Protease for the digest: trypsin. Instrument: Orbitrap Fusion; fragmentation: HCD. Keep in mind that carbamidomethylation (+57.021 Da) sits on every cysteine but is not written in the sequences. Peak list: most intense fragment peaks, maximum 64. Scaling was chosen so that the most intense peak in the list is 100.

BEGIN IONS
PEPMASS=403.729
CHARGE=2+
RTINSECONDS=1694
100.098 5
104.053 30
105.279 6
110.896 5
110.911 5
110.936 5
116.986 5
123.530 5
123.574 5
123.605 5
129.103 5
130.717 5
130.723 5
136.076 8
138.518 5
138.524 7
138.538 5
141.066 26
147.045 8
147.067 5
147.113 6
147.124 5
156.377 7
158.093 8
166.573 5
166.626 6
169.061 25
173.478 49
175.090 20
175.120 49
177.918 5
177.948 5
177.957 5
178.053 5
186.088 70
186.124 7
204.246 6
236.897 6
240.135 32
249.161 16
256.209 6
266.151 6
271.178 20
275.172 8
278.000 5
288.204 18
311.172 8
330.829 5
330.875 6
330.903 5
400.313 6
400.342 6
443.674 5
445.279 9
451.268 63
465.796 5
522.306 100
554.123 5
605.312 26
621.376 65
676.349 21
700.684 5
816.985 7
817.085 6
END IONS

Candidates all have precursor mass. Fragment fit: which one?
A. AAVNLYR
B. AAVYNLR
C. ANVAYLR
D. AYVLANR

Answer: C
The b and y ions that match come to 2 for A, 2 for B, 6 for C and 1 for D.

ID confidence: very high
Fragment assignments: [(136.076, "immonium Y"), (158.093, "a2"), (169.061, "b2-NH3"), (175.120, "y1"), (186.088, "b2"), (271.178, "y2-NH3"), (288.204, "y2"), (451.268, "y3"), (522.306, "y4"), (621.376, "y5")]